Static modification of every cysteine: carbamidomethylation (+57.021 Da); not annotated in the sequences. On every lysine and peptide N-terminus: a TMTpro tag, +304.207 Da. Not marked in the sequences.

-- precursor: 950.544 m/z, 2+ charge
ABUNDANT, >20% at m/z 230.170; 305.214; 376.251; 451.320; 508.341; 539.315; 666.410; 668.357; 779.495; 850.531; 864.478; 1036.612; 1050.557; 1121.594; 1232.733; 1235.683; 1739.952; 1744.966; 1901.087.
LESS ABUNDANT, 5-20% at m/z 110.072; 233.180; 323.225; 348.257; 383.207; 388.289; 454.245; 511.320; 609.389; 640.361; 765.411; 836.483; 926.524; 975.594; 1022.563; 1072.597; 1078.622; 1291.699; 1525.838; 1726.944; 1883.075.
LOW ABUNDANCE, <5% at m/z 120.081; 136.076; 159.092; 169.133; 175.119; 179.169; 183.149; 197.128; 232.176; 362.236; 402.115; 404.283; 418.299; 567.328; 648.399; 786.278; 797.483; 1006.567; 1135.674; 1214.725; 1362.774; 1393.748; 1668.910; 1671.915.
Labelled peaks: 451.320 (y1 +K); 508.341 (y2 +G); 609.389 (y3 +T); 666.410 (y4 +G); 779.495 (y5 +I); 850.531 (y6 +A); 1036.612 (y7 +W); 1135.674 (y8 +V); 1232.733 (y9 +P); 376.251 (b1 +A); 539.315 (b2 +Y); 668.357 (b3 +E); 765.411 (b4 +P); 864.478 (b5 +V); 1050.557 (b6 +W); 1121.594 (b7 +A); 1291.699 (b9 +IG); 648.399 (y4-18); 1214.725 (y9-18); 348.257 (a1); 511.320 (a2); 640.361 (a3); 836.483 (a5); 1022.563 (a6); 169.133 (PV-28 internal); 197.128 (PV internal); 383.207 (PVW internal); 454.245 (PVWA internal); 567.328 (PVWAI internal); 136.076 (imm Y); 159.092 (imm W); 305.214 (cleaved tag)
Proposed sequence: AYEPVWAIGTGK [0.99]
Calculated monoisotopic mass: 1899.0751 Da
Matched intensity: 68%
Observed mass: 1899.073 Da
Termini: one end was not made by the enzyme

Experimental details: Derived from Python bivittatus. Sample conditions: material: heart ventricle tissue; mixed: pooled feeding timepoints (TMT multiplex). The protease used was trypsin. Source instrument: Q Exactive HF-X. Multiply charged fragments may be listed at their singly charged m/z, since the data were charge-deconvoluted.